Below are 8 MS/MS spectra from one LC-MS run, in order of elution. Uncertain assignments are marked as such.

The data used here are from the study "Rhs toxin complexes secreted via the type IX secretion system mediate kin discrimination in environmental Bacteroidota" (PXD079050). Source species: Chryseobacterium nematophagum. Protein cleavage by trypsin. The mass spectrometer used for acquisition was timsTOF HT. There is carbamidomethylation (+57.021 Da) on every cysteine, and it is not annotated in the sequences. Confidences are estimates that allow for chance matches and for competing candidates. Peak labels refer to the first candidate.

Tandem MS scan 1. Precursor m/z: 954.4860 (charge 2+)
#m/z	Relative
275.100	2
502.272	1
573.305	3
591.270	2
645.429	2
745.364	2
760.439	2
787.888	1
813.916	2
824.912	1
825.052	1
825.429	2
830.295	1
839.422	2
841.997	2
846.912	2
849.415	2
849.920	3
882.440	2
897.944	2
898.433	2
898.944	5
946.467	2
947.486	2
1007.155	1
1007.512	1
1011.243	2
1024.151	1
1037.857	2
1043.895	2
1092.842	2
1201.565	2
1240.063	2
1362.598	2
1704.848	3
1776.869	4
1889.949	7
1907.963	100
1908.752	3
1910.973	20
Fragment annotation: b4 (502.272), b5 (573.305), y6 (645.429), y15²⁺ (849.415), y15²⁺ 13C (849.920), y16²⁺ (897.944), b12 (1362.598), b15 (1704.848), y16-H2O (1776.869), precursor (1907.963)
Suggested sequence: IPYQASEEETDVKTLGK
Assignment confidence: probable
Not ruled out: n/a

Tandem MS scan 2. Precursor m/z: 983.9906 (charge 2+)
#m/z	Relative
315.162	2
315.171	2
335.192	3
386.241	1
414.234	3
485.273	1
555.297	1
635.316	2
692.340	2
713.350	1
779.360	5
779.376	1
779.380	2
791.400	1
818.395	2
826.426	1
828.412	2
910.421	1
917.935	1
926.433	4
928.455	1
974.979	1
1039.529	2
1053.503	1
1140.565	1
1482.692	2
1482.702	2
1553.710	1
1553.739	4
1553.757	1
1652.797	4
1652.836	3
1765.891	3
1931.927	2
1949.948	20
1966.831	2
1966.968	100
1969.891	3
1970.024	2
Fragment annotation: b3 (315.162), y3 (335.192), a4 (386.241), b4 (414.234), b5 (485.273), y5 (635.316), y6 (692.340), b7 (713.350), y7 (779.360), y15-NH3²⁺ (818.395), b9-H2O (910.421), y8 (926.433), b9 (928.455), precursor-H2O²⁺ (974.979), y9 (1039.529), y10 (1140.565), y13 (1482.692), y14 (1553.739), y15 (1652.797), y16 (1765.891), precursor (1966.968)
Suggested sequence: NSLVANNNTLFSGHYTSK
Assignment confidence: secure
Not ruled out: n/a

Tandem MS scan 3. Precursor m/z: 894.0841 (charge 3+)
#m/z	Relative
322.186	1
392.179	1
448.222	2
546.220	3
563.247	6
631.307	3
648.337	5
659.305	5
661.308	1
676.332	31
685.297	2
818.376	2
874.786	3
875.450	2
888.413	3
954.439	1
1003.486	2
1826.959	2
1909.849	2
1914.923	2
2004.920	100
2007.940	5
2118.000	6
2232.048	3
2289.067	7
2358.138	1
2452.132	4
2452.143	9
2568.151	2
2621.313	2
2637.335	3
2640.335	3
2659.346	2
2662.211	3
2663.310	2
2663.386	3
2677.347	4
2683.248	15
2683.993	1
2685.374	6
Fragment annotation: b3 (392.179), YGNI internal (448.222), b5-NH3 (546.220), b5 (563.247), a6 (648.337), b6-NH3 (659.305), b6 (676.332), precursor-NH3³⁺ (888.413), y17²⁺ (954.439), y18 (2004.920), y19 (2118.000), y20 (2232.048), y21 (2289.067), y22 (2452.132)
Suggested sequence: IDYGNIPGCTYCHPEVASVGLTEK
Assignment confidence: probable
Not ruled out: n/a

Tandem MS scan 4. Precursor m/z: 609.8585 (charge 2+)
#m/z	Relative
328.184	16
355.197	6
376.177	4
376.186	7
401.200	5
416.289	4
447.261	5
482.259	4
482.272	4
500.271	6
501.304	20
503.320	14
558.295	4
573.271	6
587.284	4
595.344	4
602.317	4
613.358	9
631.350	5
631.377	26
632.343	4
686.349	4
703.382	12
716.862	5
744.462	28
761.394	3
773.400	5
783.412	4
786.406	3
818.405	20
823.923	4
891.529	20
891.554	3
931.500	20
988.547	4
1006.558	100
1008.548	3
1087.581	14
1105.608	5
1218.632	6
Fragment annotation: b3 (328.184), DFL internal (376.186), y4 (416.289), y5 (503.320), y6 (631.377), y7 (744.462), b7-NH3 (786.406), y8 (891.529), y9-H2O (988.547), y9 (1006.558)
Suggested sequence: LVDFLQSIGVK
Assignment confidence: secure
Not ruled out: n/a

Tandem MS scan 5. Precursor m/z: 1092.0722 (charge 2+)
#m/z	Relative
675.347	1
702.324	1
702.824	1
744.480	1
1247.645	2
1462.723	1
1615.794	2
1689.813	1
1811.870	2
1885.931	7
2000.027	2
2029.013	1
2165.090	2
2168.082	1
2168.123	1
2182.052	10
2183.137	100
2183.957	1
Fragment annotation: b7 (744.480), y14 (1689.813), y16 (1885.931), precursor (2183.137)
Suggested sequence: AIIPVHLFGQCANMEEILK
Assignment confidence: uncertain
Not ruled out: n/a

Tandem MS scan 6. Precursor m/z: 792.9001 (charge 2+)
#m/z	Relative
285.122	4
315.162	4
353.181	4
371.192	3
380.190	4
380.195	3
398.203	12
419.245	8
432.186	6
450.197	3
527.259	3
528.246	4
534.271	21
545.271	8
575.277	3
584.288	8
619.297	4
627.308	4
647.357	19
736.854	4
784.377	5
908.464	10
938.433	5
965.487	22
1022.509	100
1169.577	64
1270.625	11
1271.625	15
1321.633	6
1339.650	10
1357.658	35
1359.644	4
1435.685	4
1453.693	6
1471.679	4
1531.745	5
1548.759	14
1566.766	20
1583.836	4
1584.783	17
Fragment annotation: b3 (315.162), b4-H2O (398.203), y3 (419.245), NSTF internal (450.197), y4 (534.271), b5-H2O (545.271), y11-NH3²⁺ (627.308), y5 (647.357), precursor-NH3²⁺ (784.377), y7 (908.464), b9 (938.433), y8 (965.487), y9 (1022.509), y10 (1169.577), y11 (1270.625), y11 13C (1271.625), y12-H2O (1339.650), y12 (1357.658), y13-H2O (1453.693), precursor (1584.783)
Suggested sequence: INSTFGGNFIDMLR
Assignment confidence: secure
Not ruled out: n/a

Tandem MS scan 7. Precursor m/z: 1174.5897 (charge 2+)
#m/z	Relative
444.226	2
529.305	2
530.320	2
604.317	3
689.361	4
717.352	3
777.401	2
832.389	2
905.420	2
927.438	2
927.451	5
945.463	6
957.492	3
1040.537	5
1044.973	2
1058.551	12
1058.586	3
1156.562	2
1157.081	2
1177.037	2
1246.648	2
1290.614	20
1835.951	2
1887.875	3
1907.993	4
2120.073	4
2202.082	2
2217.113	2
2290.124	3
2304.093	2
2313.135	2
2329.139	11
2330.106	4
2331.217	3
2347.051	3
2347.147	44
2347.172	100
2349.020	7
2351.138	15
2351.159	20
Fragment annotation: y5 (529.305), a7 (689.361), b7 (717.352), y7 (777.401), b8 (832.389), b9-H2O (927.451), b9 (945.463), b10-H2O (1040.537), b10 (1058.551), y11 (1290.614), y20 (2217.113)
Suggested sequence: MSSILANDLIPTWEM[Oxidation]TPSVAR
Assignment confidence: probable
Not ruled out: n/a

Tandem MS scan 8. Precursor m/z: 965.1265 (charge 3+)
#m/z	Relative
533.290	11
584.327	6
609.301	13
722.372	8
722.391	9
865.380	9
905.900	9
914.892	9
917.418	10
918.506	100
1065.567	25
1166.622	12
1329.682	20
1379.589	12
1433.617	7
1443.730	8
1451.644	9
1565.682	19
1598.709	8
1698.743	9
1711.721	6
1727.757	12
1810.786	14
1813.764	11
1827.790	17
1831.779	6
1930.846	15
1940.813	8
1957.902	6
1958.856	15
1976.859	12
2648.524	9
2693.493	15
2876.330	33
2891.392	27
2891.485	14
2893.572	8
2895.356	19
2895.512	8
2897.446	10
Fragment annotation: y9²⁺ (533.290), y5 (609.301), y12²⁺ (722.372), y6 (722.391), b16-H2O²⁺ (905.900), b16²⁺ (914.892), b8 (917.418), y8 (918.506), y9 (1065.567), y10 (1166.622), y11 (1329.682), b12 (1379.589), b13-NH3 (1433.617), y12 (1443.730), b15 (1727.757), b16-H2O (1810.786), b17-NH3 (1958.856)
Suggested sequence: KNNGVCIMDFAEANYTFPVINSNFK
Assignment confidence: probable
Not ruled out: n/a